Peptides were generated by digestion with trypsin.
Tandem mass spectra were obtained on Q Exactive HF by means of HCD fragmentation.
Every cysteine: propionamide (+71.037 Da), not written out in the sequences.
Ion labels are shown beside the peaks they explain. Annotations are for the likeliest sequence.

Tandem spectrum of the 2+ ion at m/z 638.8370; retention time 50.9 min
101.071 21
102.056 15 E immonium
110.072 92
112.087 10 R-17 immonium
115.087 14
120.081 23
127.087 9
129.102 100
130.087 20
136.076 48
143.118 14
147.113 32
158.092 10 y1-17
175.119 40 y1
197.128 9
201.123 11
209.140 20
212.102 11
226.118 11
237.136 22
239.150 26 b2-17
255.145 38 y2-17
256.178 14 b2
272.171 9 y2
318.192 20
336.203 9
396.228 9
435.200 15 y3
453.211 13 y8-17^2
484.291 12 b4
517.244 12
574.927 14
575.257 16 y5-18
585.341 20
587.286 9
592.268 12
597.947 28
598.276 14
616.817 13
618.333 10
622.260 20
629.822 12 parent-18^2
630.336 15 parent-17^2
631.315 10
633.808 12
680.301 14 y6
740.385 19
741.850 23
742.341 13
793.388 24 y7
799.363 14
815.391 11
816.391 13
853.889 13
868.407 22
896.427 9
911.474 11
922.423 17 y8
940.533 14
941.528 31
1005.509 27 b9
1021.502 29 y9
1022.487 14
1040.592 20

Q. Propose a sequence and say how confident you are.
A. VRVELSTGM[Dioxidation]PR [85%]